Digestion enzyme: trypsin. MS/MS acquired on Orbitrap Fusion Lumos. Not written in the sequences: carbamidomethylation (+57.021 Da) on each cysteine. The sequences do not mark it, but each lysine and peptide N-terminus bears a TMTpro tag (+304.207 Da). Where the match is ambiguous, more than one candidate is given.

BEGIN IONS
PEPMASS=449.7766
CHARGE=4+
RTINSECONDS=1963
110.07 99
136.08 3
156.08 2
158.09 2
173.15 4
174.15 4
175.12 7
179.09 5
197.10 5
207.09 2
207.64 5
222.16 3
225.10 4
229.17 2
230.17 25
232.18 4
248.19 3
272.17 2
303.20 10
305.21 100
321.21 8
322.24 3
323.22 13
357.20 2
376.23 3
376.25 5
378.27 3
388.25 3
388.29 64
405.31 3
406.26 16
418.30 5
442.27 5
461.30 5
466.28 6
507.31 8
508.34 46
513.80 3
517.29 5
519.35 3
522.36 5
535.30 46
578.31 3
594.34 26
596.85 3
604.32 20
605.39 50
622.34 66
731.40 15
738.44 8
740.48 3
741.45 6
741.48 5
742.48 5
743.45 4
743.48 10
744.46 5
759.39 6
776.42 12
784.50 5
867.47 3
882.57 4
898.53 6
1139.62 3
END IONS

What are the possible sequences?
TESHKPGK [0.99]

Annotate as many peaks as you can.
508.34 [y2 +GK]; 605.39 [y3 +P]; 303.20 [y3++]; 519.35 [y4++ +K]; 406.26 [b1 +T]; 535.30 [b2 +E]; 622.34 [b3 +S]; 759.39 [b4 +H]; 517.29 [b2-H2O]; 604.32 [b3-H2O]; 378.27 [a1]; 507.31 [a2]; 594.34 [a3]; 731.40 [a4]; 197.10 [int(SH-CO)]; 207.09 [int(SH-H2O)]; 225.10 [int(SH)]; 110.07 [imm. H]; 305.21 [cleaved tag]

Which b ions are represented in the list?
b1, b2, b3 and b4.

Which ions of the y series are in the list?
y2, y3 and y4.

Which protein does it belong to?
Histone H2A type 2-B (H2ac21, Q64522), residues 121 to 128.